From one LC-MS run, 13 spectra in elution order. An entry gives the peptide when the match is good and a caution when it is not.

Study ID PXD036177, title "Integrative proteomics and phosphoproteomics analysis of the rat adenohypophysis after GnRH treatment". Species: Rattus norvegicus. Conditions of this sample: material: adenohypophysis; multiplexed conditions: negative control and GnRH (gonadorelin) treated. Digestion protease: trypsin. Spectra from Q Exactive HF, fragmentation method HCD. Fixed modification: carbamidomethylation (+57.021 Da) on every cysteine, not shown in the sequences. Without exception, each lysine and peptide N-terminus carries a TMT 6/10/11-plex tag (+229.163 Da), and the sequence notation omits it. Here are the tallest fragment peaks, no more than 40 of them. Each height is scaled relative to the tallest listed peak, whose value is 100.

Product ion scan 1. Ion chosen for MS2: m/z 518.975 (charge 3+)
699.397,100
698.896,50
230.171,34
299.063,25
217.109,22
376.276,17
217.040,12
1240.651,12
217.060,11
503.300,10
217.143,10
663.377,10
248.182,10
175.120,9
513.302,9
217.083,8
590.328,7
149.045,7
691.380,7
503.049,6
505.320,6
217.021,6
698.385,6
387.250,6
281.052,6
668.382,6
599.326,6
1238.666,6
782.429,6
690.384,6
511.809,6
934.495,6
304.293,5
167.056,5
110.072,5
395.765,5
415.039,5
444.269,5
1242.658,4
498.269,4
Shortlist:
  GKENYEK, good
Modifications: only the fixed ones
Order not fixed by the main ion series: G1-E3
Marked peaks: {"tag ion": 230.17, "y1": 376.28, "b3²⁺": 387.25, "b4²⁺": 444.27, "y2": 505.32, "p-NH3³⁺": 513.30, "b6²⁺": 590.33, "y3": 668.38, "y4": 782.43}

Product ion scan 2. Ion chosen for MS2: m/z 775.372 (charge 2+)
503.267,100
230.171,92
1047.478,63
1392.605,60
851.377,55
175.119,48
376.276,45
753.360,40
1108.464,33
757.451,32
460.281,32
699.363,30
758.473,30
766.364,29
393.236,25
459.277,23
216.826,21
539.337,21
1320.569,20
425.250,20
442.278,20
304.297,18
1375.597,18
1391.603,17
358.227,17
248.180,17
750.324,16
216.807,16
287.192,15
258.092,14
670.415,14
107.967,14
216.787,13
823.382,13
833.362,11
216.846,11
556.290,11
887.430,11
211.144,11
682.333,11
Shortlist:
  GTDCSTPCPLGR, firm
Modifications: only the fixed ones
Order not fixed by the main ion series: T2-D3, P7-C8, P9-G11
Marked peaks: {"y1": 175.12, "internal-PL": 211.14, "tag ion": 230.17, "internal-PC": 258.09, "b1": 287.19, "y4-NH3": 425.25, "y4": 442.28, "b3": 503.27, "y6-NH3": 682.33, "y6": 699.36, "b5": 750.32, "p-H2O²⁺": 766.36, "a6": 823.38, "b6-H2O": 833.36, "b6": 851.38, "y8": 887.43, "y9": 1047.48, "b8": 1108.46}

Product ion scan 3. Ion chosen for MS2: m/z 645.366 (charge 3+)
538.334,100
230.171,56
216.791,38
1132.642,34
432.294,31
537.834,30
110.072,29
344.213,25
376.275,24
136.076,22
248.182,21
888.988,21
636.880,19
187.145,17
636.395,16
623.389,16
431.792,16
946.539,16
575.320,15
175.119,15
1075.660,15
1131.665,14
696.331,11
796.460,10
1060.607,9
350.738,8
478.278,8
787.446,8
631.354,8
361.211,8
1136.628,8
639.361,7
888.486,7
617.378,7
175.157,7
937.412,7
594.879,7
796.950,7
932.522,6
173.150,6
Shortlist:
  MITTSGPTSEKPAR, tentative
Marked peaks: {"y1": 175.12, "tag ion": 230.17, "y4²⁺": 350.74, "b1": 361.21, "p-H2O³⁺": 639.36, "y13²⁺": 787.45}

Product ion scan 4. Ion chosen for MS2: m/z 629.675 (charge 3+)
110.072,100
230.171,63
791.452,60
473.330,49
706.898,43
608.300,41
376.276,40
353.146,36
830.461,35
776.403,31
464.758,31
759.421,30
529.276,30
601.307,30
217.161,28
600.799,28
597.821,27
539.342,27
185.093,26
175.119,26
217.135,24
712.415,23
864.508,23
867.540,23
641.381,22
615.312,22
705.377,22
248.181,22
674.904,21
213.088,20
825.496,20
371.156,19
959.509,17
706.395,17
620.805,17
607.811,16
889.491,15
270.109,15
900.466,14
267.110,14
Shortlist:
  GLYVEHEAGYYK, firm
Modifications: only the fixed ones
Order not fixed by the main ion series: G1-E5, G9-Y10
Marked peaks: {"H immonium": 110.07, "tag ion": 230.17, "y1": 376.28, "b6²⁺": 464.76, "b7²⁺": 529.28, "y2": 539.34, "y4": 759.42, "b5": 791.45, "y5": 830.46, "y6": 959.51}

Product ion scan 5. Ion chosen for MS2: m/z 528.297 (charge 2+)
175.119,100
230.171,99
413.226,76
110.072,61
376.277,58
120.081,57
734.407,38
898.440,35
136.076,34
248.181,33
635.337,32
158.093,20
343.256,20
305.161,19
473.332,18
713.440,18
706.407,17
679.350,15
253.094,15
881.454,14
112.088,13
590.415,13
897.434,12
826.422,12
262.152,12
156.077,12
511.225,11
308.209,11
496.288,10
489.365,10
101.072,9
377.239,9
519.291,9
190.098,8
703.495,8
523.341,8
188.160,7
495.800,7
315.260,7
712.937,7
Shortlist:
  FGSGGVFR, firm
Modifications: only the fixed ones
Order not fixed by the main ion series: G2-G5
Marked peaks: {"R-NH3 immonium": 112.09, "F immonium": 120.08, "y1-NH3": 158.09, "y1": 175.12, "tag ion": 230.17, "y2-NH3": 305.16, "b1": 377.24, "p-H2O²⁺": 519.29, "b5": 635.34, "y7": 679.35, "a6": 706.41, "b6": 734.41}

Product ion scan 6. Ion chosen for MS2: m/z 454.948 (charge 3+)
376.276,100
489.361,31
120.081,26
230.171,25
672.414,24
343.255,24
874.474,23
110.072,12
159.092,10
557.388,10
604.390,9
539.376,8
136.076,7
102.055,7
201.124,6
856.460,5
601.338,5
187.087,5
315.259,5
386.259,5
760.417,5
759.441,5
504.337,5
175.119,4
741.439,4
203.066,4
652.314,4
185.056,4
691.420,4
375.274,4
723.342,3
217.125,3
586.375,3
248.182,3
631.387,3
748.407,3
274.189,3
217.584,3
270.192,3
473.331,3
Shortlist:
  LLTDSDLK, firm
Modifications: only the fixed ones
Order not fixed by the main ion series: L2-T3
Marked peaks: {"internal-DS-H2O": 185.06, "internal-DS": 203.07, "tag ion": 230.17, "a1": 315.26, "b1": 343.26, "y1": 376.28, "y2": 489.36, "b3-H2O": 539.38, "b3": 557.39, "y3-H2O": 586.38, "y3": 604.39, "b4": 672.41, "y4": 691.42, "b5-H2O": 741.44, "b5": 759.44, "b6-H2O": 856.46, "b6": 874.47}

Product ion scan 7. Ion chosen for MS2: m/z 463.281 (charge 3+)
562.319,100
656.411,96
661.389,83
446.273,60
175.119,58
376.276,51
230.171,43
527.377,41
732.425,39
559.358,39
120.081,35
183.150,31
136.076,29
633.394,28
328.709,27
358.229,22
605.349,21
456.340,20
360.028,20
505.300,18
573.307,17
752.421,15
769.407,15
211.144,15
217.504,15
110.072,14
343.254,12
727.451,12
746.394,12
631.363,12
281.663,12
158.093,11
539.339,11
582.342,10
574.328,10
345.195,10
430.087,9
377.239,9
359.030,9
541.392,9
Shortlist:
  QFGVAPLTVAR, firm
Modifications: only the fixed ones
Order not fixed by the main ion series: T8-A10
Marked peaks: {"F immonium": 120.08, "y1-NH3": 158.09, "y1": 175.12, "internal-PL-CO": 183.15, "internal-PL": 211.14, "tag ion": 230.17, "y6²⁺": 328.71, "b1": 358.23, "y4": 446.27, "b2": 505.30, "y5": 559.36, "b3": 562.32, "a4": 633.39, "y6": 656.41, "b4": 661.39, "y7": 727.45, "b5": 732.43}

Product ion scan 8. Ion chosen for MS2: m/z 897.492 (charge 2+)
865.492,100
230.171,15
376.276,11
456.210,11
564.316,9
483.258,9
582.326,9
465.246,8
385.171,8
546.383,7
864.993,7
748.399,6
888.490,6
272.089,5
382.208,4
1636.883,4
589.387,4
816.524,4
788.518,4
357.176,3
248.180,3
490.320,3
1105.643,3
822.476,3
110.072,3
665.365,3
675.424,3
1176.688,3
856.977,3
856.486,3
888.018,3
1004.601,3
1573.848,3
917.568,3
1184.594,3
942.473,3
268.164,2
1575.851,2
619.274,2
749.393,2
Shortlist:
  GNSM[+15.9949]EEILEGLK, good
Modifications: oxidation on M4
Order not fixed by the main ion series: G1-I7, G10-L11
Marked peaks: {"tag ion": 230.17, "y1": 376.28, "y3": 546.38, "y4": 675.42, "y5": 788.52, "p-CH4SO²⁺": 865.49, "p-H2O²⁺": 888.49, "b7-CH4SO": 942.47, "b9-CH4SO": 1184.59}

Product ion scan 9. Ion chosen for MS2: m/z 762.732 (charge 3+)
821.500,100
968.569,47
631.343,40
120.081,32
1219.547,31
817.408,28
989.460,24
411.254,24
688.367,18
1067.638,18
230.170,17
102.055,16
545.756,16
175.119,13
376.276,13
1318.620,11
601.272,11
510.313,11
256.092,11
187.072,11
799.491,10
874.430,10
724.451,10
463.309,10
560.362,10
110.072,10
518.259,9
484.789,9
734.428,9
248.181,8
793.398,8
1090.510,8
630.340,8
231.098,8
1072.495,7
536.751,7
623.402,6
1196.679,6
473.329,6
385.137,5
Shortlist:
  ACGLGEGDTEVFPTLHVVR, firm
Modifications: only the fixed ones
Order not fixed by the main ion series: A1-G3, H16-V18
Marked peaks: {"E immonium": 102.06, "H immonium": 110.07, "F immonium": 120.08, "y1": 175.12, "internal-GE": 187.07, "tag ion": 230.17, "internal-TE": 231.10, "y7²⁺": 411.25, "y8²⁺": 484.79, "y4": 510.31, "b3": 518.26, "y5": 623.40, "b4": 631.34, "b5": 688.37, "y6": 724.45, "b6": 817.41, "y7": 821.50, "b7": 874.43, "y8": 968.57, "b8": 989.46, "y9": 1067.64, "b9-H2O": 1072.50, "b9": 1090.51, "y10": 1196.68, "b10": 1219.55, "b11": 1318.62}

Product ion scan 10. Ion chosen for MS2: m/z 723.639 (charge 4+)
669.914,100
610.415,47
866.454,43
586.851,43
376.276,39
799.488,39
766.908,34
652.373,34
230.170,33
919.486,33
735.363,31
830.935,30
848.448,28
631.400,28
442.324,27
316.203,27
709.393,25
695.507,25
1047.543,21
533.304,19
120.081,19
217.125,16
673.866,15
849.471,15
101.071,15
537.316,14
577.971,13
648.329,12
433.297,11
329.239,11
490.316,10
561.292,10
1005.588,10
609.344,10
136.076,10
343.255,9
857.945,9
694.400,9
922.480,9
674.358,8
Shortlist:
  KVEEEVMNDQALQALSDSLGTR, firm
Modifications: only the fixed ones
Order not fixed by the main ion series: K1-E5, S18-R22
Marked peaks: {"Q immonium": 101.07, "tag ion": 230.17, "y5": 533.30, "b5²⁺": 537.32, "b6²⁺": 586.85, "y6": 648.33, "b7²⁺": 652.37, "b8²⁺": 709.39, "y7": 735.36, "b9²⁺": 766.91, "b10²⁺": 830.94, "y8": 848.45, "b11-NH3²⁺": 857.95, "b11²⁺": 866.45, "y9": 919.49, "y10": 1047.54}

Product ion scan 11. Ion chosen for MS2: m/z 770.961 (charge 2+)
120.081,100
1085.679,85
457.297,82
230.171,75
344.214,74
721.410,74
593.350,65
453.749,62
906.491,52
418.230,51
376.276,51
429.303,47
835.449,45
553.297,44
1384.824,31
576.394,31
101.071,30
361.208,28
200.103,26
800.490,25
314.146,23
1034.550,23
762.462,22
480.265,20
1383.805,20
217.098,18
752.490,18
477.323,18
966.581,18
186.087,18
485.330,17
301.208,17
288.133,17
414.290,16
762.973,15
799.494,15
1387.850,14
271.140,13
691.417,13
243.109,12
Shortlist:
  ALAYFEQLK, firm
Modifications: only the fixed ones
Order not fixed by the main ion series: Y4-L8
Marked peaks: {"Q immonium": 101.07, "F immonium": 120.08, "tag ion": 230.17, "b1": 301.21, "y1": 376.28, "b2": 414.29, "b3": 485.33, "p-NH3²⁺": 762.46, "b6-H2O": 906.49, "b7-H2O": 1034.55}

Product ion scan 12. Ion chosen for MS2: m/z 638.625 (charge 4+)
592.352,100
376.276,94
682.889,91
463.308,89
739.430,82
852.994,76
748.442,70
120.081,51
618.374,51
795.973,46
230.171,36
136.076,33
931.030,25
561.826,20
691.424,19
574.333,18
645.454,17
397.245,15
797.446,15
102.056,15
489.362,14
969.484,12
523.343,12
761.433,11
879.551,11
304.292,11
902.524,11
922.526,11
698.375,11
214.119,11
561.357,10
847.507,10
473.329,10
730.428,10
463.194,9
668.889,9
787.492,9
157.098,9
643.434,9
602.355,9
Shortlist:
  FDKLCLELLNVGVESK, firm
Modifications: only the fixed ones
Order not fixed by the main ion series: F1-C5, L6-E7
Marked peaks: {"E immonium": 102.06, "F immonium": 120.08, "internal-VG": 157.10, "internal-NV": 214.12, "tag ion": 230.17, "y1": 376.28, "y2": 463.31, "b5²⁺": 561.83, "y3": 592.35, "b7²⁺": 682.89, "y4": 691.42, "y5-H2O": 730.43, "b8²⁺": 739.43, "y5": 748.44, "b9²⁺": 795.97, "y6": 847.51, "b10²⁺": 852.99, "b11²⁺": 902.52, "b12-NH3²⁺": 922.53, "b12²⁺": 931.03}

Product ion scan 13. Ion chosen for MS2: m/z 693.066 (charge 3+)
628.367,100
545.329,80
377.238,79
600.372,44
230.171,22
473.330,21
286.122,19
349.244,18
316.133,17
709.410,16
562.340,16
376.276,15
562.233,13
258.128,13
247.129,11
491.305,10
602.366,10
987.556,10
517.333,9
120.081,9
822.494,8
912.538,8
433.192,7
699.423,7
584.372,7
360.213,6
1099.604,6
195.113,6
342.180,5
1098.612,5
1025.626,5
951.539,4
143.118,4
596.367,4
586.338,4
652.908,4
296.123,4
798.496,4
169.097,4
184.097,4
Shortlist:
  LLDSTVEIFDIEPK, good
Modifications: only the fixed ones
Order not fixed by the main ion series: L1-E7, I8-I11
Marked peaks: {"F immonium": 120.08, "tag ion": 230.17, "y1": 376.28, "y2": 473.33, "y3-H2O": 584.37, "y3": 602.37, "b7": 987.56}